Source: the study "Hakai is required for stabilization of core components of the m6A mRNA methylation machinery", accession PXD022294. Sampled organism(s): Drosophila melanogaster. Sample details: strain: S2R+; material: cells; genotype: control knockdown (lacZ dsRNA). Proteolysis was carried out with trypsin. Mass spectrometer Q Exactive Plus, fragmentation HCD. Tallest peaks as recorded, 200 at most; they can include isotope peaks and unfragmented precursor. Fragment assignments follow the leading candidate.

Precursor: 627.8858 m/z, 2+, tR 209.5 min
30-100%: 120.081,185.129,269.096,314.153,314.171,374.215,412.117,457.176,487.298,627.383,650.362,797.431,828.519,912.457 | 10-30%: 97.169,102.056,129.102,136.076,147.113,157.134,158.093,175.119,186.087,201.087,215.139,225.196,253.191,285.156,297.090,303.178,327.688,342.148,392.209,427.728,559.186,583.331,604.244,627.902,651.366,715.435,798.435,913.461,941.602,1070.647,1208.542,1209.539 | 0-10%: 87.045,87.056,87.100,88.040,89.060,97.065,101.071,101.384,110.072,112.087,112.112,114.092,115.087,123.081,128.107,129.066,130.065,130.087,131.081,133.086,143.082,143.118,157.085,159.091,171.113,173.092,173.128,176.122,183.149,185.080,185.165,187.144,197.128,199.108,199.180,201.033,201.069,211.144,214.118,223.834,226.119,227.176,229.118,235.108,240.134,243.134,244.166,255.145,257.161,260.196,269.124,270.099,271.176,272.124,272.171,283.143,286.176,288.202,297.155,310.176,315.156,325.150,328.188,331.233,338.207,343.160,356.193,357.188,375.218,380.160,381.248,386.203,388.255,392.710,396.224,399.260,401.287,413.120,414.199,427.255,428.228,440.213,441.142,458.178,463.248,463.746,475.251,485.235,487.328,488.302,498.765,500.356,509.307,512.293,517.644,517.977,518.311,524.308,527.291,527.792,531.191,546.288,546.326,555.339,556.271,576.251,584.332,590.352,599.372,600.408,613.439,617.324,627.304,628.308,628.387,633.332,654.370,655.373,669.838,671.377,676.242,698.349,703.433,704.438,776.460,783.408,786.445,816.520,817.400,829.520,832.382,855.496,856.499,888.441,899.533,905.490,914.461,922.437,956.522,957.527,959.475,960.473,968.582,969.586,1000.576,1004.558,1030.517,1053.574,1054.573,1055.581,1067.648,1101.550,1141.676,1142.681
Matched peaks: 147.113 = y1 | 260.196 = y2 | 331.233 = y3 | 388.255 = y4 | 487.328 = y5 | 600.408 = y6 | 715.435 = y7 | 828.519 = y8 | 941.602 = y9 | 1070.647 = y10 | 1141.676 = y11 | 185.129 = b2 | 314.171 = b3 | 427.255 = b4 | 129.102 = y1-H2O | 130.087 = y1-NH3 | 157.134 = a2 | 286.176 = a3 | 399.260 = a4 | 88.040 = imm. D | 102.056 = imm. E | 829.520 = y8 13C | 1142.681 = y11 13C
Ranking:
  LAEIIDLVGAIK (0.99)
Chemical formula: C58H103N13O17
Monoisotopic mass: 1253.7595 Da
Precursor mass error: -1.9 ppm
Explained intensity: 15%
Bond coverage: 11 of 11
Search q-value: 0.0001
Observed mass: 1253.757 Da
Order taken from the database: none
Probably mixed in: RAAAAAAAEAAAAAEAAAAAAAEAAAEQK (4+), giving 475.251 = y4 | 512.293 = b6 | 546.288 = y5 | 583.331 = b7 | 617.324 = y6 | 654.370 = b8 | 783.408 = b9 | 817.400 = y8 | 888.441 = y9 | 959.475 = y10 | 1030.517 = y11 | 1101.550 = y12